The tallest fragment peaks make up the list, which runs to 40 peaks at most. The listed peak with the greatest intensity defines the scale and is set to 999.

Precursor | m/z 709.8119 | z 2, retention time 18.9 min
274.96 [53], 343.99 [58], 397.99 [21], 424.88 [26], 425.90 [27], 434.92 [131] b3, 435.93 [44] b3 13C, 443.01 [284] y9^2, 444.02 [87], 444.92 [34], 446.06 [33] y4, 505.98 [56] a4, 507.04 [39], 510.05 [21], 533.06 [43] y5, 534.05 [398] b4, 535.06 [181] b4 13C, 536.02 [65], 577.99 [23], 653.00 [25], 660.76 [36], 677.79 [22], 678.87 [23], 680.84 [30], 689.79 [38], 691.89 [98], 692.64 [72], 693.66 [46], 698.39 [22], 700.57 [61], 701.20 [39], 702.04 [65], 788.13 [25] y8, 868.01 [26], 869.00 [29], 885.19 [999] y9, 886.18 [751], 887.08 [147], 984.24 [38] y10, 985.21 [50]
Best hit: C(+57.02)NC(+57.02)VPPGTSGNQK
How sure: confident, 99%
Theoretical neutral mass: 1417.6078 Da | Precursor mass error: +1.0 ppm | Matched intensity: 52% | Backbone bonds with an ion: 5 of 12

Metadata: Digested with trypsin. Fragmentation was carried out by CID. Fragment tolerance: 0.5 m/z.